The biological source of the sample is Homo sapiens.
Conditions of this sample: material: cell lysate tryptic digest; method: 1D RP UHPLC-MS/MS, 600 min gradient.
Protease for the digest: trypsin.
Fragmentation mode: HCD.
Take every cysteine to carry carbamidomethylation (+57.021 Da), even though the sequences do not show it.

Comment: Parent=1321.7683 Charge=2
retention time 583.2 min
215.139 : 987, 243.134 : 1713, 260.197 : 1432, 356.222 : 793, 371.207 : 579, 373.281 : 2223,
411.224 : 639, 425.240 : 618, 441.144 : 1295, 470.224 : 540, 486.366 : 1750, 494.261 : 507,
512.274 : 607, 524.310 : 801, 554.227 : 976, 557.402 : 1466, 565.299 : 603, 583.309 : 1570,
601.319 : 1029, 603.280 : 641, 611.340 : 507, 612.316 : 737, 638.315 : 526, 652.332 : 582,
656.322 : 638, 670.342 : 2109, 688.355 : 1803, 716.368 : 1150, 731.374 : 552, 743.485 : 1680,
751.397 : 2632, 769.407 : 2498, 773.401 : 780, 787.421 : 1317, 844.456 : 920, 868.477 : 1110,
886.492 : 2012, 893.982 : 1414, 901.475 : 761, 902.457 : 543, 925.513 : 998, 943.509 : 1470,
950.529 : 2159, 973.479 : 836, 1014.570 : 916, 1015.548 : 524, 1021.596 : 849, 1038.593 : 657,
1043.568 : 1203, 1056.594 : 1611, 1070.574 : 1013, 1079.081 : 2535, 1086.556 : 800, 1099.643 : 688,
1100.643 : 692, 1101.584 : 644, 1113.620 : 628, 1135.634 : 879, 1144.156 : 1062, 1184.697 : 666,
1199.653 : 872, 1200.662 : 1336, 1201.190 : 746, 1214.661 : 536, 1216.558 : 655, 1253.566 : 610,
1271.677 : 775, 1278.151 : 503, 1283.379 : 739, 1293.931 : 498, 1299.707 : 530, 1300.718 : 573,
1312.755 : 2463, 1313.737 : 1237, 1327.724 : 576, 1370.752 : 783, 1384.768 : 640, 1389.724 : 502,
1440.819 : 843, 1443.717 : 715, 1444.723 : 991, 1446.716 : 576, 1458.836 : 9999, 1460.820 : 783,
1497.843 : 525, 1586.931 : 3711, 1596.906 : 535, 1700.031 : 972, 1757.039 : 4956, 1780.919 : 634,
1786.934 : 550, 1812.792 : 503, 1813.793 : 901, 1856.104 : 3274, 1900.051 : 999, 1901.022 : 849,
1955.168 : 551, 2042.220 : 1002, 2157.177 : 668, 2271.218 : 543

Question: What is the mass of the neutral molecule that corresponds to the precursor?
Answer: Taking the proton mass 1.00728 off the m/z and then multiplying by 2 gives 2641.522 Da.

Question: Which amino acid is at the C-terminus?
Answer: That is lysine (K).

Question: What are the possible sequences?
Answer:
#1 EIISSASVVGLKPYVENIWALLLK (99%)

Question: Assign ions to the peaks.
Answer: 215.14: a2, 243.13: b2, 260.20: y2, 356.22: b3, 371.21: IWA internal, 373.28: y3, 425.24: b4-H2O, 486.37: y4, 512.27: b5-H2O, 557.40: y5, 583.31: b6-H2O, 601.32: b6, 603.28: PYVEN internal, 670.34: b7-H2O, 688.36: b7, 743.49: y6, 769.41: b8-H2O, 787.42: b8, 868.48: b9-H2O, 886.49: b9, 893.98: b17++, 925.51: b10-H2O, 943.51: b10, 950.53: b18++, 1021.60: y18++, 1038.59: b11-H2O, 1043.57: b19++, 1056.59: b11, 1070.57: b20-NH3++, 1079.08: b20++, 1099.64: y9, 1100.64: y20++, 1135.63: b21++, 1144.16: y21++, 1184.70: b12, 1312.76: prec-H2O++, 1440.82: y12-H2O, 1458.84: y12, 1586.93: y13, 1700.03: y14, 1757.04: y15, 1786.93: b17, 1856.10: y16, 1900.05: b18, 1955.17: y17, 2042.22: y18, 2157.18: b20

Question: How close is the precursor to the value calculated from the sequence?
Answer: By calculation the m/z is 1321.7620, which means an error of +4.8 ppm.

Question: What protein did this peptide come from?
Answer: Cullin-associated NEDD8-dissociated protein 1 (CAND1, Q86VP6), residues 915 to 938.

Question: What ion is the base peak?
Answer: Ion: y12. m/z: 1458.836. Corresponds to the last 12 residues (PYVENIWALLLK), charge 1+.

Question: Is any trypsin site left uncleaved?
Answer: No site was missed.